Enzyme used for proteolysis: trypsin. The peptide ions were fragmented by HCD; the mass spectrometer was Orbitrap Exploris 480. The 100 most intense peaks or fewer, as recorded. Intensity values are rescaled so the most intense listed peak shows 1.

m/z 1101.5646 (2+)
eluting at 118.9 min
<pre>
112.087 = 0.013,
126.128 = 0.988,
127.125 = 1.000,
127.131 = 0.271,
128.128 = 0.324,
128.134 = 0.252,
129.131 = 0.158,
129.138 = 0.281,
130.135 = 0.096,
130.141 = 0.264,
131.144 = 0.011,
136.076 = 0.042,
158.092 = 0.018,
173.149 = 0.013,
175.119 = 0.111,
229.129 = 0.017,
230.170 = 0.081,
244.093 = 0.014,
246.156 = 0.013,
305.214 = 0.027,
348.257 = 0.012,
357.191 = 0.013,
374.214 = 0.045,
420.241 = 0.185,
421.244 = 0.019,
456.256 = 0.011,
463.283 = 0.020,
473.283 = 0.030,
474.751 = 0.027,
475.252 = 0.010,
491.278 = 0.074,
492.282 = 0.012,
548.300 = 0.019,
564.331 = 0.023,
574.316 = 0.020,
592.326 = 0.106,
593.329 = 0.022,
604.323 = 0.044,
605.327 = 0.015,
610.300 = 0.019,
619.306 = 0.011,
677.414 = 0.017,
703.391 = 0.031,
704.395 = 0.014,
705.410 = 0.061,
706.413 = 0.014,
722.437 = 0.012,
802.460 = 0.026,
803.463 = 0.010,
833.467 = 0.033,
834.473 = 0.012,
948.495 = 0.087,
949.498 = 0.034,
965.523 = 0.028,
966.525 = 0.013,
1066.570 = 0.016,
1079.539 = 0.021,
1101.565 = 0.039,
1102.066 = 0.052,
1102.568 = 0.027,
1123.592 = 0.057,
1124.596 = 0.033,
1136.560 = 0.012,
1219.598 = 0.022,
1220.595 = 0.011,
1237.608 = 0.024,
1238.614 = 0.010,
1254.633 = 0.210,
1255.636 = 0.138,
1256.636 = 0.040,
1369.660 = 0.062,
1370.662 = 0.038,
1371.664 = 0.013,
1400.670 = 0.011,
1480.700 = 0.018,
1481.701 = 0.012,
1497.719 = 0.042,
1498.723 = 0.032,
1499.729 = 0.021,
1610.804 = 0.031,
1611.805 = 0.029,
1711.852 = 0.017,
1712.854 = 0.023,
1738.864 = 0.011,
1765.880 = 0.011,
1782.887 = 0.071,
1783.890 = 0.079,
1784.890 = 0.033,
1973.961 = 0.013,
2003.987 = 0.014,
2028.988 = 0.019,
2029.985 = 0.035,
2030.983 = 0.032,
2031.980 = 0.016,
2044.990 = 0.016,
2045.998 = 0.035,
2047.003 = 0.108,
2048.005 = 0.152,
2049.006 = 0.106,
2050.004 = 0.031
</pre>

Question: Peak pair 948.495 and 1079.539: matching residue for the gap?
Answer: Between the peaks lies a gap of 131.044, matching methionine (M), for which the residue mass is 131.040.

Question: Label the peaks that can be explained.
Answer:
175.12: y1+
246.16: y2+
374.21: y4+
473.28: y5+
604.32: y6+
703.39: y7+
802.46: y8+
965.52: y9+
1066.57: y10+
1123.59: y11+
1254.63: y12+
1369.66: y13+
1497.72: y14+
1610.80: y15+
1711.85: y16+
1782.89: y17+
420.24: b1+
491.28: b2+
592.33: b3+
705.41: b4+
833.47: b5+
948.50: b6+
1079.54: b7+
1136.56: b8+
1237.61: b9+
1400.67: b10+
158.09: y1-NH3+
229.13: y2-NH3+
357.19: y4-NH3+
456.26: y5-NH3+
474.75: y9-NH3++
619.31: y12-NH3++
1480.70: y14-NH3+
574.32: b3-H2O+
1219.60: b9-H2O+
463.28: a2+
564.33: a3+
677.41: a4+
1101.57: p++
244.09: int. QD
112.09: R-NH3 immonium
136.08: Y immonium
305.21: intact tag
126.13: reporter
127.13: reporter
127.13: reporter
128.13: reporter
128.13: reporter
129.13: reporter
129.14: reporter
130.14: reporter
130.14: reporter
131.14: reporter
421.24: b1+ M+1
475.25: y9-NH3++ M+1
492.28: b2+ M+1
593.33: b3+ M+1
605.33: y6+ M+1
704.40: y7+ M+1
706.41: b4+ M+1
803.46: y8+ M+1
834.47: b5+ M+1
949.50: b6+ M+1
966.53: y9+ M+1
1102.07: p++ M+1
1102.57: p++ M+2
1124.60: y11+ M+1
1220.60: b9-H2O+ M+1
1238.61: b9+ M+1
1255.64: y12+ M+1
1256.64: y12+ M+2
1370.66: y13+ M+1
1371.66: y13+ M+2
1481.70: y14-NH3+ M+1
1498.72: y14+ M+1
1499.73: y14+ M+2
1611.81: y15+ M+1
1712.85: y16+ M+1
1783.89: y17+ M+1
1784.89: y17+ M+2

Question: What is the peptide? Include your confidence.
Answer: (+304.21)-DATLQDMGTYVVMVGAAR - 99%

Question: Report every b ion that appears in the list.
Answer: b1, b2, b3, b4, b5, b6, b7, b8, b9 and b10.

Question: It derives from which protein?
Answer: Titin (TTN, Q8WZ42), residues 13539 to 13556.